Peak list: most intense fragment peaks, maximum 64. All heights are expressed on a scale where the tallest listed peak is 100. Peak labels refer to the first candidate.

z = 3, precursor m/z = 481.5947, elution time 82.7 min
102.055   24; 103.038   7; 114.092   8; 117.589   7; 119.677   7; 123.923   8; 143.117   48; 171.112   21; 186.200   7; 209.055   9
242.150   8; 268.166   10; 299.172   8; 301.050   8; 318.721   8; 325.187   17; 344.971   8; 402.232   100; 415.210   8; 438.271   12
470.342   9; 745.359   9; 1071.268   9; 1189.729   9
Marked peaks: imm(E) (102.055); a2 (143.117); b2 (171.112); b3 (242.150); b4-H2O (325.187); y4 (402.232); b5-H2O (438.271); y7 (745.359)
Proposed peptide: GLATILEEVDPGTK, 90%
Modifications: none | Molecular formula: C63H107N15O23 | Error: -2.9 ppm | Cleavages seen: 4 of 13 | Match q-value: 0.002 | Protein: Methionine--tRNA ligase (metG, A0A0K2GGT8) | Position in protein: 647-660 | Observed mass: 1441.762 Da | Stretches of unproven order: G1-L2, T4-E7, E8-D10, P11-K14

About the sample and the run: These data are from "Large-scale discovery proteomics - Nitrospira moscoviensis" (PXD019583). Sample: Nitrospira moscoviensis. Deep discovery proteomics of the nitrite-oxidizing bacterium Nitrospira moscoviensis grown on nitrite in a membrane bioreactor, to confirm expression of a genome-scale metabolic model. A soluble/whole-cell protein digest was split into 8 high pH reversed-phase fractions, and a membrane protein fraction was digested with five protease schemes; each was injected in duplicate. Experimental condition: run type: fraction series; strain: M-1; genome: NZ_CP011801.1; material: cells; medium: NOB mineral salts medium with nitrite; setting: membrane bioreactor, steady state; extract: soluble protein fraction, high pH reversed-phase fractionated; fraction: high pH fraction 3. Protease for the digest: trypsin. For these measurements the instrument was Q Exactive.